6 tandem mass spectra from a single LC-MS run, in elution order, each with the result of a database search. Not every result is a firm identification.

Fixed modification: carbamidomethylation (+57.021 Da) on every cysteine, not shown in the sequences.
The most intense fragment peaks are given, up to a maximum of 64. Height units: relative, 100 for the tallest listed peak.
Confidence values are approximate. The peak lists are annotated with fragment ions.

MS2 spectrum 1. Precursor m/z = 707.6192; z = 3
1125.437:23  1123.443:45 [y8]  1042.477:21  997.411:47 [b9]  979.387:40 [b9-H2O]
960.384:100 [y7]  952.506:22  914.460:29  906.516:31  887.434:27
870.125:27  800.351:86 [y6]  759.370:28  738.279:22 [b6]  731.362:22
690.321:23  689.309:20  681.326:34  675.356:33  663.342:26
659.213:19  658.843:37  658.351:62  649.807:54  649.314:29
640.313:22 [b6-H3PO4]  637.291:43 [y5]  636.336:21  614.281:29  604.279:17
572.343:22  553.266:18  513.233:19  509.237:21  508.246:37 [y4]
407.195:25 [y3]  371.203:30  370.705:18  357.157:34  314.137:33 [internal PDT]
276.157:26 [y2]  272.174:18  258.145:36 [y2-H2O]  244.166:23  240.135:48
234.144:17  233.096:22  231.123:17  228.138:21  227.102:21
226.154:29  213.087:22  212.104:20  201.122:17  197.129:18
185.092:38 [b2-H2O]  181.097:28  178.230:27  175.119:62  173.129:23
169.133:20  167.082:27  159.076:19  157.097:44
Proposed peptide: TTRS[+79.9663]PDTSAYCYETMEK via the M+1 peak (confidence 55%); alternatively TT[+79.9663]RSPDTSAYCYETMEK via the M+1 peak (confidence 20%); alternatively T[+79.9663]TRSPDTSAYCYETMEK via the M+1 peak (confidence 20%)
Precursor neutral mass: 2119.836 Da (M+1 peak)

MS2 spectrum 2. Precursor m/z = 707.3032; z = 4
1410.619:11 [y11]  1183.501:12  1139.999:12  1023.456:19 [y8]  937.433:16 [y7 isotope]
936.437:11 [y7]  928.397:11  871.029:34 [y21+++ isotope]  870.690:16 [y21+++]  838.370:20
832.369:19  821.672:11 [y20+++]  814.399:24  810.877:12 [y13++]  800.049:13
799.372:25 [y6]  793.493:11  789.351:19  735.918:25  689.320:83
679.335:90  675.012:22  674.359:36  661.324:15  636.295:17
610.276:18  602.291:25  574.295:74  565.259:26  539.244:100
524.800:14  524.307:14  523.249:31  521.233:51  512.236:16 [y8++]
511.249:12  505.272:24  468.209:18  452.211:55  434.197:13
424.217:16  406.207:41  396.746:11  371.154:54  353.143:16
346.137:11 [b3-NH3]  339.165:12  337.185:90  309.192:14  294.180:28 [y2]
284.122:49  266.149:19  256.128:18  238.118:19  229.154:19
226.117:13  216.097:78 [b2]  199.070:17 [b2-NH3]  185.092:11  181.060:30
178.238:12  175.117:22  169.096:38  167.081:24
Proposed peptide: SQFSESESRS[+79.9663]PLEEESHSTWMFK via the M+1 peak (confidence 35%); alternatively SQFSES[+79.9663]ESRSPLEEESHSTWMFK via the M+1 peak (confidence 15%); alternatively SQFS[+79.9663]ESESRSPLEEESHSTWMFK via the M+1 peak (confidence 15%); alternatively SQFSESES[+79.9663]RSPLEEESHSTWMFK via the M+1 peak (confidence 10%); alternatively something unlisted (confidence 25%)
Precursor neutral mass: 2825.184 Da (M+1 peak)

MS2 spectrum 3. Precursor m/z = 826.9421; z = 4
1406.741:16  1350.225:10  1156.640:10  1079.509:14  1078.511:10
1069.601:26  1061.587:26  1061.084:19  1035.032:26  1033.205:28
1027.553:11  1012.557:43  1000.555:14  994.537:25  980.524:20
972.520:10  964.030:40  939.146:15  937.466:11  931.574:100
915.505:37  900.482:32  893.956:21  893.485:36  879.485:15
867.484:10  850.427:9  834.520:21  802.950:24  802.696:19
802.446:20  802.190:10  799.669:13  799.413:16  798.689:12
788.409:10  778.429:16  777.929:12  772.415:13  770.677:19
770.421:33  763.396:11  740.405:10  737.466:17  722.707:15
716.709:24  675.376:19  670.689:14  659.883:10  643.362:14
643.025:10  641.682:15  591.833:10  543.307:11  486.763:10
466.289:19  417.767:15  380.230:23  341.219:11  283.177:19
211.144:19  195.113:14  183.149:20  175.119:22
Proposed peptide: unidentified
Precursor neutral mass: 3303.739 Da

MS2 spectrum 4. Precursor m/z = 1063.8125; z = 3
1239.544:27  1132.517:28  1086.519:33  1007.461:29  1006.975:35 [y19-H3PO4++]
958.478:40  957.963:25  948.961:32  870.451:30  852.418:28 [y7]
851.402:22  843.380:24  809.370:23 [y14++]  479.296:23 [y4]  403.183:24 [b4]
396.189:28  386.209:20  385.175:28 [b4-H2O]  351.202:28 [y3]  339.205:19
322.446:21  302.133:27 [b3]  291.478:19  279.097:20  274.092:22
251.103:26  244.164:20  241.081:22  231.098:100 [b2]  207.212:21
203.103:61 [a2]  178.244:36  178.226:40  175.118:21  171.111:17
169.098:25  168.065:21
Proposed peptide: TEATQGLDYVPS[+79.9663]AGTIS[+79.9663]PTSSLEEDKGFK via the M+1 peak (confidence 20%); alternatively TEATQGLDYVPSAGTIS[+79.9663]PTS[+79.9663]SLEEDKGFK via the M+1 peak (confidence 15%); alternatively TEATQGLDYVPSAGTIS[+79.9663]PTSS[+79.9663]LEEDKGFK via the M+1 peak (confidence 15%); alternatively TEATQGLDYVPSAGT[+79.9663]IS[+79.9663]PTSSLEEDKGFK via the M+1 peak (confidence 5%); alternatively something unlisted (confidence 45%)
Precursor neutral mass: 3188.416 Da (M+1 peak)

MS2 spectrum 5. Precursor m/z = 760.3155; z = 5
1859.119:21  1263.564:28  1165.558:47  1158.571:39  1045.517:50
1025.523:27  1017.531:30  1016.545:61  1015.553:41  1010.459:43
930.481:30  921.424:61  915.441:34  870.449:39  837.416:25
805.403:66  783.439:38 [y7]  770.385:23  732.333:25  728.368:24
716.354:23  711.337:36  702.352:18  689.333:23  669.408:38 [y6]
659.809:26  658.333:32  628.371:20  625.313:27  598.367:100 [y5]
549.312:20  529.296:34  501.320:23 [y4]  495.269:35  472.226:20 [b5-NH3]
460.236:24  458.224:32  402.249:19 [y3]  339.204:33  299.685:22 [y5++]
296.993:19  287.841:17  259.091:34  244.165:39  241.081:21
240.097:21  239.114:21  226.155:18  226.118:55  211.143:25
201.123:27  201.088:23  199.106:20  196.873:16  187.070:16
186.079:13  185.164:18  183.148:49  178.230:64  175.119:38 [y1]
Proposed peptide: GVNFAEEPMRS[+79.9663]DS[+79.9663]EN[+0.9840]GEEEEAAEAGAFNAPVINR (confidence 35%); alternatively GVNFAEEPMRS[+79.9663]DS[+79.9663]ENGEEEEAAEAGAFNAPVINR via the M+1 peak (confidence 20%); alternatively GVN[+0.9840]FAEEPMRS[+79.9663]DS[+79.9663]ENGEEEEAAEAGAFNAPVINR (confidence 5%); alternatively something unlisted (confidence 40%)
Precursor neutral mass: 3796.541 Da

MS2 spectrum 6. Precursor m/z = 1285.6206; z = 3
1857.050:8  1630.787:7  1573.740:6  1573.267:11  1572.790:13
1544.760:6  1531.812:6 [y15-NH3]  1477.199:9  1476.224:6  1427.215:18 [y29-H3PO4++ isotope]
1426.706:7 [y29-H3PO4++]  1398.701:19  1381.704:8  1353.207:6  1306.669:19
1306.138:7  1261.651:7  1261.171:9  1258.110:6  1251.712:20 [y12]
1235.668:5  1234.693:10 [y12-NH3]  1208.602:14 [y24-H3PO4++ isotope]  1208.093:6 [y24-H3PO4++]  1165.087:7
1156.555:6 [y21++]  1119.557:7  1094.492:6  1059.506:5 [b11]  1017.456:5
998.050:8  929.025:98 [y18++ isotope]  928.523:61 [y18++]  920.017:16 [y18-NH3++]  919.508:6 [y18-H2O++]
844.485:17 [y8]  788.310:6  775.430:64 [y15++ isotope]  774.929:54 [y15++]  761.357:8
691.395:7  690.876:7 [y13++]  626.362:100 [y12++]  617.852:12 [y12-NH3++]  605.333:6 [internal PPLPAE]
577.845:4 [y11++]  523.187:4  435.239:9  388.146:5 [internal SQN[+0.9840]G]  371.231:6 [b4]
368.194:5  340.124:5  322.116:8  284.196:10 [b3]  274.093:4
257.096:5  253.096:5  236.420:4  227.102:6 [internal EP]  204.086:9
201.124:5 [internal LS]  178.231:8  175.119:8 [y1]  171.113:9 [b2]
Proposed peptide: GLLSQN[+0.9840]GSFGPSPVSGGECS[+79.9663]PPLPAEPPGRPLSATLSR (confidence 80%); alternatively something unlisted (confidence 20%)
Precursor neutral mass: 3853.840 Da

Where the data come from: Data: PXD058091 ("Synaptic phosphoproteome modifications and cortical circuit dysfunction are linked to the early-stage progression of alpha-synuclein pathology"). The sample analysed here came from Mus musculus. Mice were injected in the cortex or striatum with mouse alpha-synuclein preformed fibrils (PFFs) or monomeric alpha-synuclein as control to model early synucleinopathy. Phosphoproteomics of sensorimotor cortex homogenates 3 months post-injection compares PFF- versus monomer-injected animals for each injection site. Conditions of this sample: strain: C57; material: sensorimotor cortex homogenate; treatment: alpha-synuclein preformed fibrils; time: 3 months post-injection; extract: phosphopeptide enrichment (PolyMAC). For digestion, trypsin was used. Mass spectrometer Orbitrap Fusion Lumos, fragmentation HCD.